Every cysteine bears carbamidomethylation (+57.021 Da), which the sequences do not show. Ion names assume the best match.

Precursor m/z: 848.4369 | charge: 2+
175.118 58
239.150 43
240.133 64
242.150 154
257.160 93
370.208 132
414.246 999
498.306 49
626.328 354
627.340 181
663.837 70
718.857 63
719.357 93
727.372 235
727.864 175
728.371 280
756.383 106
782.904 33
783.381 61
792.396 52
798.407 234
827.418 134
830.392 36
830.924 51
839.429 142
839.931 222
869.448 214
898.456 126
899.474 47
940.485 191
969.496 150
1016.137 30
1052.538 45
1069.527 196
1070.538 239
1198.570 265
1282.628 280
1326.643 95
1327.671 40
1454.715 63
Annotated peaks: 175.118 (y1), 240.133 (int. PAA), 242.150 (b2), 257.160 (int. QK), 370.208 (b3), 414.246 (y4), 498.306 (b4), 626.328 (y6), 627.340 (b5), 663.837 (y13^2), 718.857 (y14-18^2), 719.357 (y14-17^2), 727.372 (y7), 727.864 (y14^2), 728.371 (y14^2 13C), 756.383 (b6), 783.381 (y15-17^2), 798.407 (y8), 827.418 (b7), 839.429 (precursor-18^2), 839.931 (precursor-17^2), 869.448 (y9), 898.456 (b8), 940.485 (y10), 969.496 (b9), 1052.538 (b10-18), 1069.527 (y11), 1070.538 (b10), 1198.570 (y12), 1282.628 (b12), 1326.643 (y13), 1454.715 (y14)
Possible identities:
  LQQKEEAAATPDPAAR, firm, 99%
Modifications: none
Elemental formula: C71H118N22O26
Intensity explained: 95%
Bonds covered: 11 of 15
Order not fixed by the main ion series: L1-Q2, P11-D12, P13-A15

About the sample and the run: Experimental condition: run type: standard. MS/MS fragmentation: HCD. Material: synthetic peptides.